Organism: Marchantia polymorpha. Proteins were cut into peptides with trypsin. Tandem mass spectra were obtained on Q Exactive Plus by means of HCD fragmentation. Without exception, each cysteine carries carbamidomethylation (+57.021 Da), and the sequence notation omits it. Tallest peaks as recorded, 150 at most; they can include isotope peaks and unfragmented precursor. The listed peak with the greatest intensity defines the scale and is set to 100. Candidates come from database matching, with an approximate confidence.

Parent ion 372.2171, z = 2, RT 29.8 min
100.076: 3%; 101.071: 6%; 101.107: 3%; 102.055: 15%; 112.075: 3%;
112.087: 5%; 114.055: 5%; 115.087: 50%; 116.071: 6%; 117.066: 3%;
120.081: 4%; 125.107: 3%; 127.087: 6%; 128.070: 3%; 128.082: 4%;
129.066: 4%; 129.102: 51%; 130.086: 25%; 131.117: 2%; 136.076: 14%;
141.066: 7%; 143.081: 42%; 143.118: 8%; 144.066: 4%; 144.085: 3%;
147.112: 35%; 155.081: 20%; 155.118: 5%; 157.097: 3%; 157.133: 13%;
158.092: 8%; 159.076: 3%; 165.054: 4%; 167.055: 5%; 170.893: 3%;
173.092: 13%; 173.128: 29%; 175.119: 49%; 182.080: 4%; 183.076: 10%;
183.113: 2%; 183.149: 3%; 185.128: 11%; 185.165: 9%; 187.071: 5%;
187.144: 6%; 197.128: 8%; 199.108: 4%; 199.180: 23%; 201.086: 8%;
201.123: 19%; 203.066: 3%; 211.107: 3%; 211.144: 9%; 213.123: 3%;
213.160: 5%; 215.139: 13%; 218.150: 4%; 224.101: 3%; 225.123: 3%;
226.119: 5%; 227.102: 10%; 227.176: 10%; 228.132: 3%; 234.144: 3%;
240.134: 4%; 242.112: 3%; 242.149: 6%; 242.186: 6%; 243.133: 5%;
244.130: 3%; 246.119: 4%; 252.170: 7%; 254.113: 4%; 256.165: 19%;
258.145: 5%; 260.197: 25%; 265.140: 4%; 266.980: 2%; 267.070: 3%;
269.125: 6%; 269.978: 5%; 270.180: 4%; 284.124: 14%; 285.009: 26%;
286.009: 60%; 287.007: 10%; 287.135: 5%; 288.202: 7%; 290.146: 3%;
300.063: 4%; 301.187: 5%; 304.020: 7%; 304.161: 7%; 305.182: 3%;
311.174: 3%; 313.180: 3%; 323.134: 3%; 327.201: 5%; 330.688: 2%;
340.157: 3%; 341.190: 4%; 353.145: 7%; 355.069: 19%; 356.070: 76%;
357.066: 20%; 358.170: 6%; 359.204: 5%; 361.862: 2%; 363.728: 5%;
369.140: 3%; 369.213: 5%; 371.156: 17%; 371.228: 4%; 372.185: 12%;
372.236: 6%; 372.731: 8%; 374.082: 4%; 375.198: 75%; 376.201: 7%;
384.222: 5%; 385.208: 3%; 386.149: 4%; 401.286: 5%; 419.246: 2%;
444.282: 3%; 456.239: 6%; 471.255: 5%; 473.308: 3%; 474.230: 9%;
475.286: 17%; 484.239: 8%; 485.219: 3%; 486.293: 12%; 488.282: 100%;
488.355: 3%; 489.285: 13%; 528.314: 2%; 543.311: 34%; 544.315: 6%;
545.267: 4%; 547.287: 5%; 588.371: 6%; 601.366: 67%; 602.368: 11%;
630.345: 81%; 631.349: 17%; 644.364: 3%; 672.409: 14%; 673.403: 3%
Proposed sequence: LSGPEIK
Confidence: 0.95
Runners-up: n/a
PTMs: none; Formula: C33H58N8O11; Monoisotopic mass: 742.4225 Da; Explained intensity: 23%; Cleavages seen: 5 of 6; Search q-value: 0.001; Order not shown by the fragments: P4-E5
Ion assignments: y6 at 630.345; y1-H2O at 129.102; y1 at 147.112; y5 at 543.311; a2 at 173.128; y2 at 260.197; y1-NH3 at 130.086; b2 at 201.123; y6 isotope at 631.349; Imm-E at 102.055; y4 at 486.293; b5 at 484.239; y2-H2O at 242.186; y5 isotope at 544.315; b3 at 258.145; b3-H2O at 240.134; y3-H2O at 371.228; Imm-K at 101.107; b2-H2O at 183.113